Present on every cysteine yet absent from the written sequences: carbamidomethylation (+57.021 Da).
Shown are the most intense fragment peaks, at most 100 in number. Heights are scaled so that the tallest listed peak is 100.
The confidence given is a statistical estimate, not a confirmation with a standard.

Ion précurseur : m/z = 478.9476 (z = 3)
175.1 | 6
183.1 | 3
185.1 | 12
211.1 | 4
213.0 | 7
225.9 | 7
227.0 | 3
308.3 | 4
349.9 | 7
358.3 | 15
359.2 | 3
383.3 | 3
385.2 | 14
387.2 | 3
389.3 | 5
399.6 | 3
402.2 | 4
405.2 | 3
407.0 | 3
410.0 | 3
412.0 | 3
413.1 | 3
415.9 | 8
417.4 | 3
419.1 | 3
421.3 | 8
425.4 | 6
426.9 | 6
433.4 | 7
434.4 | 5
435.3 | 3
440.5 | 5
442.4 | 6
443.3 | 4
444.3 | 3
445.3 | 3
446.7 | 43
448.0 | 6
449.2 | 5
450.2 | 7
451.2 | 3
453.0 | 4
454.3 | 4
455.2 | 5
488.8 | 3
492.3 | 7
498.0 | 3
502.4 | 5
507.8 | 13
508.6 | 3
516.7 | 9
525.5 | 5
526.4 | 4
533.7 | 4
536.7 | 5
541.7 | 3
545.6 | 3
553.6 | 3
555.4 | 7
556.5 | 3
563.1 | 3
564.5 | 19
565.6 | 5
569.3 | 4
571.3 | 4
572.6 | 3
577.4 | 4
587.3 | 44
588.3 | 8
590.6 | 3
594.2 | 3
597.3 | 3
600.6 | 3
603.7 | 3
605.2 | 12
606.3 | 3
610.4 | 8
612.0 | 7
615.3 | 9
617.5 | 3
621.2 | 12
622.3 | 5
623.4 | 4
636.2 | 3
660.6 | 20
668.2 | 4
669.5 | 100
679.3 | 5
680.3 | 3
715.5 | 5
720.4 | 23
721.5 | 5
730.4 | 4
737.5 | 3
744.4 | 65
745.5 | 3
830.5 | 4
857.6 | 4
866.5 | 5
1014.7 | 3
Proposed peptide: PPLIALDKDSPLR
Match confidence: 99%
Other candidates: n/a
Molecular formula: C65H111N17O19
Calculated mass: 1433.8242 Da
Explained intensity: 46%
Backbone bonds with an ion: 9 of 12
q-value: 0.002
Neutral mass: 1433.821 Da
Peptide ends: one end was not made by the enzyme
Interpreted peaks:
  175.1 y1
  308.3 b3
  358.3 y6 2+
  385.2 y3
  421.3 b4
  446.7 y12 3+
  454.3 y4-H2O
  492.3 b5
  507.8 y9 2+
  516.7 b10-H2O 2+
  564.5 y10 2+
  587.3 y5
  588.3 y5 isotope
  621.2 y11 2+
  660.6 y12-H2O 2+
  669.5 y12 2+
  715.5 y6
  720.4 b7
  721.5 b7 isotope

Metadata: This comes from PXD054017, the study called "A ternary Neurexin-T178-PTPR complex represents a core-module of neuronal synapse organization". The study covers Mus musculus and Rattus norvegicus. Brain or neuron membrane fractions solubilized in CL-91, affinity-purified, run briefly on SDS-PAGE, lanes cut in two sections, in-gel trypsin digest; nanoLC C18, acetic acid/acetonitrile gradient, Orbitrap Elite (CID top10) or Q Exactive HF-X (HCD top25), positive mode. The sample: material: brain membrane fraction; treatment: affinity purification with anti-NRX3; method: Orbitrap Elite, CID top10. The proteins underwent trypsin digestion. Fragmented using CID. Fragment m/z values are accurate only to about 0.5.